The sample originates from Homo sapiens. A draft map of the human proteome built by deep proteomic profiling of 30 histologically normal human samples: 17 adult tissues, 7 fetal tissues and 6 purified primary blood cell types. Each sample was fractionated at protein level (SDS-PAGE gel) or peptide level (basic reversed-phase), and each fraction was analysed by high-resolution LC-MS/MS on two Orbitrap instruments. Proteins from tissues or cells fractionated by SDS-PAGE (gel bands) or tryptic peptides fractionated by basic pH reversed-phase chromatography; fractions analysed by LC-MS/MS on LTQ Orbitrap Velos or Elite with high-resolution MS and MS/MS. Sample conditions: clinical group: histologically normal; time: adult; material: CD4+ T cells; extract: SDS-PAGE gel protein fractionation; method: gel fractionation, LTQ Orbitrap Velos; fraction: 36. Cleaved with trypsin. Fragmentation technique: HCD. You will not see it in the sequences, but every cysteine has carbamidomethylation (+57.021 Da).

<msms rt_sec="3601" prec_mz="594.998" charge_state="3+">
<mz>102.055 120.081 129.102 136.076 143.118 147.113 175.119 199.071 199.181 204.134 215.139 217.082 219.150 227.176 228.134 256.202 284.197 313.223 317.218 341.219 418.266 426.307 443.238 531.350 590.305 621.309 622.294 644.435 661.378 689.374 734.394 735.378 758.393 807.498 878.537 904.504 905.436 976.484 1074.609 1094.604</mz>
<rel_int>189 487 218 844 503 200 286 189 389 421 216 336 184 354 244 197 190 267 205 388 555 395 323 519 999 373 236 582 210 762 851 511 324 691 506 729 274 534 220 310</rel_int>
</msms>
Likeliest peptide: [Carbamyl]-RKDFVSEAYLITLGK (50%) or [Carbamyl]-RKDFVSEAYLLTLGK (50%)
Peak annotations, taking the likeliest candidate: {"b4": 590.305, "Y immonium": 136.076, "b5": 689.374, "y7": 807.498, "y6": 644.435, "y4": 418.266, "b8": 976.484, "y5": 531.350, "y8": 878.537, "F immonium": 120.081, "y2": 204.134, "internal-LI-CO": 199.181, "internal-LI": 227.176, "internal-SE": 217.082, "b6-H2O": 758.393, "b3": 443.238, "y10": 1094.604, "y1-H2O": 129.102, "internal-IT": 215.139, "a5": 661.378, "y3": 317.218, "y1": 147.113, "E immonium": 102.055, "internal-SE-H2O": 199.071}